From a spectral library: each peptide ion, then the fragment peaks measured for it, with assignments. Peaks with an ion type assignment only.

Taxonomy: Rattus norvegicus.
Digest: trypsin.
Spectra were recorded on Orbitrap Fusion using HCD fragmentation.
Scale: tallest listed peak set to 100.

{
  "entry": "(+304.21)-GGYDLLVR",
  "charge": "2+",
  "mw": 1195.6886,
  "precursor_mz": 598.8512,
  "data": [[136.076,5,"Y immonium"],[157.108,2,"y1-H2O"],[158.092,8,"y1-NH3"],[175.119,61,"y1"],[185.165,4,"LV-CO internal"],[199.180,3,"LL-CO internal"],[213.160,4,"LV internal"],[227.175,5,"LL internal"],[229.119,2,"DL internal"],[257.161,15,"y2-NH3"],[274.187,7,"y2"],[279.097,2,"YD internal"],[305.214,10,"intact tag"],[334.241,2,"a1"],[336.119,3,"GYD internal"],[342.202,3,"DLL internal"],[362.235,3,"b1"],[370.245,5,"y3-NH3"],[387.271,10,"y3"],[419.257,4,"b2"],[449.203,2,"GYDL internal"],[483.329,2,"y4-NH3"],[500.355,100,"y4"],[554.327,1,"a3"],[582.321,4,"b3"],[615.383,5,"y5"],[697.347,61,"b4"],[778.444,2,"y6"],[782.437,2,"a5"],[810.431,35,"b5"],[835.467,3,"y7"],[895.520,2,"a6"],[923.515,14,"b6"]]
}
Reliability: high, 99%

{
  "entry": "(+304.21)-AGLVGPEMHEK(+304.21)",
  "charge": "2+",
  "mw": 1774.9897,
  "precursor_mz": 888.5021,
  "data": [[305.215,100,"intact tag"],[348.256,35,"a1"],[376.252,53,"b1"],[405.278,10,"a2"],[433.273,85,"b2"],[451.320,92,"y1"],[518.361,20,"a3"],[546.357,72,"b3"],[580.362,33,"y2"],[617.429,15,"a4"],[645.425,49,"b4"],[702.444,14,"b5"],[717.421,27,"y3"],[830.456,18,"y4-H2O"],[1131.578,31,"y7"],[1132.581,39,"y7 isotope"]]
}
Reliability: high, 99%

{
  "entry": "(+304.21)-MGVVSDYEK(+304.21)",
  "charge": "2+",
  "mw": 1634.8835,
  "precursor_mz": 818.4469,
  "data": [[136.076,4,"Y immonium"],[305.214,46,"intact tag"],[408.260,12,"a1"],[436.254,38,"b1"],[451.320,100,"y1"],[493.276,25,"b2"],[562.352,5,"y2-H2O"],[564.349,24,"a3"],[580.362,13,"y2"],[592.344,51,"b3"],[663.418,5,"a4"],[691.412,27,"b4"],[743.425,36,"y3"],[778.444,7,"b5"],[809.442,5,"p-H2O 2+"],[858.451,10,"y4"],[893.471,34,"b6"],[945.483,33,"y5"],[1028.539,4,"a7"],[1044.551,15,"y6"],[1056.529,5,"b7"],[1143.622,4,"y7"],[1185.575,13,"b8"],[1200.640,5,"y8"]]
}
Reliability: high, 99%

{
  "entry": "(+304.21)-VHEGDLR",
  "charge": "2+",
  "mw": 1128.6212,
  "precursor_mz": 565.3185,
  "data": [[158.092,4,"y1-NH3"],[175.119,18,"y1"],[249.098,1,"HE-H2O internal"],[267.109,4,"HE internal"],[270.192,1,"y2-H2O"],[271.176,8,"y2-NH3"],[288.203,100,"y2"],[302.098,1,"EGD internal"],[305.214,5,"intact tag"],[364.206,2,"b4 2+"],[376.288,7,"a1"],[386.203,1,"y3-NH3"],[404.283,16,"b1"],[421.720,13,"b5 2+"],[439.157,7,"HEGD internal"],[460.251,7,"y4"],[513.347,2,"a2"],[541.341,5,"b2"],[589.294,2,"y5"],[642.389,2,"a3"],[670.384,3,"b3"],[709.326,2,"y6-NH3"],[726.352,4,"y6"],[727.405,1,"b4"],[842.432,18,"b5"]]
}
Reliability: high, 99%